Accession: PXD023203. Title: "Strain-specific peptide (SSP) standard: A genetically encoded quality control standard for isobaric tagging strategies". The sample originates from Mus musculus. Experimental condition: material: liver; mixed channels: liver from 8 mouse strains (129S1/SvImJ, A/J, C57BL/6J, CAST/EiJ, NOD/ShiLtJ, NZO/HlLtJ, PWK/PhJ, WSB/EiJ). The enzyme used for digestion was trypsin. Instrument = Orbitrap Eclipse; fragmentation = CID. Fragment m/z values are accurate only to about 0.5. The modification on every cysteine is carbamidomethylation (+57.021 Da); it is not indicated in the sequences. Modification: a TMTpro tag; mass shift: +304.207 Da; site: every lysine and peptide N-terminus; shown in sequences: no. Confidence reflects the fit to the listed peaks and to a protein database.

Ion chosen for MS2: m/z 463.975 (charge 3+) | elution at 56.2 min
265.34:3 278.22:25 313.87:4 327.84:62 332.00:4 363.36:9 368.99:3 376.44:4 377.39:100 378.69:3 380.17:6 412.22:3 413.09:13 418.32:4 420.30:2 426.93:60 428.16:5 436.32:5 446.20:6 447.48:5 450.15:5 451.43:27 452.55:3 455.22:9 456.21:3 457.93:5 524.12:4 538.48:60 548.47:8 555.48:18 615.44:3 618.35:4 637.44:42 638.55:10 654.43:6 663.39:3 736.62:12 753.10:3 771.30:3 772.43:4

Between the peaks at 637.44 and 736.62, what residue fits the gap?
With a residue mass of 99.07, valine (V) matches the gap of 99.18.

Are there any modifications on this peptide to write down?
No, none to report.

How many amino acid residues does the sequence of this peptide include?
7 residues long.

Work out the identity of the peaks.
278.22	b2++
327.84	b3++
377.39	b4++
426.93	b5++
451.43	y1
452.55	y1 M+1
538.48	y2
555.48	b2
637.44	y3
638.55	y3 M+1
654.43	b3
736.62	y4

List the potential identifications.
LHVVVSK
Probability: 99%

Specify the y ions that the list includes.
y1, y2, y3 and y4.

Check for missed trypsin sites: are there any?
Zero.

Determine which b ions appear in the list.
b2, b3, b4 and b5.

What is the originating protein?
Collagen alpha-1(XIV) chain (Col14a1, Q80X19), residues 1361 to 1367.